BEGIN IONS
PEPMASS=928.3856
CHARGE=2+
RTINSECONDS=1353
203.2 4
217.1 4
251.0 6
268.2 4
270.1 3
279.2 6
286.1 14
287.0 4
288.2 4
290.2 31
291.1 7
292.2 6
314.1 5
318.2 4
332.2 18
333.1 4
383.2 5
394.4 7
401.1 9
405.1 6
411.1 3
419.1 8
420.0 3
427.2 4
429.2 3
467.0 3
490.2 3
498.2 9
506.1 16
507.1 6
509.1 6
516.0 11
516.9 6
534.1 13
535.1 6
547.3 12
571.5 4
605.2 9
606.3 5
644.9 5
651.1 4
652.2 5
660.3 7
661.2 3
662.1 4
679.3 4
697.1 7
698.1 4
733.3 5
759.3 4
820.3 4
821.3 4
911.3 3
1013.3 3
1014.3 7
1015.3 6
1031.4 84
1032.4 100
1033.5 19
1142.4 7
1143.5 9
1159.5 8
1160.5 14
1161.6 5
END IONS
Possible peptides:
1. DSTDDYQPNSQVTDDR, secure
Molecular formula: C73H110N22O35; Theoretical neutral mass: 1854.7504 Da; Backbone bonds with an ion: 11 of 15; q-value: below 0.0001; Species: Bacillus subtilis; Order not fixed by the main ion series: D1-S2, T3-D4, P8-N9, D15-R16
Assigned peaks: 290.2 y2; 405.1 y3; 506.1 y4; 605.2 y5; 733.3 y6; 820.3 y7; 1031.4 y9; 1159.5 y10; 203.2 b2; 419.1 b4; 534.1 b5; 1013.3 y9-H2O; 1014.3 y9-NH3; 1142.4 y10-NH3; 286.1 b3-H2O; 401.1 b4-H2O; 516.0 b5-H2O; 679.3 b6-H2O; 507.1 y4 M+1

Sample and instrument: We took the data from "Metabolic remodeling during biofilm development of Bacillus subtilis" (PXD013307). Sample origin: Bacillus subtilis subsp. subtilis NCIB 3610 = ATCC 6051 = DSM 10. Experimental condition: strain: NCIB 3610; material: pellicle biofilm cells; time: 32 h. Proteins were proteolysed with trypsin. Which fragmentation method? HCD. The fragment scans are low resolution (about ±0.5 m/z).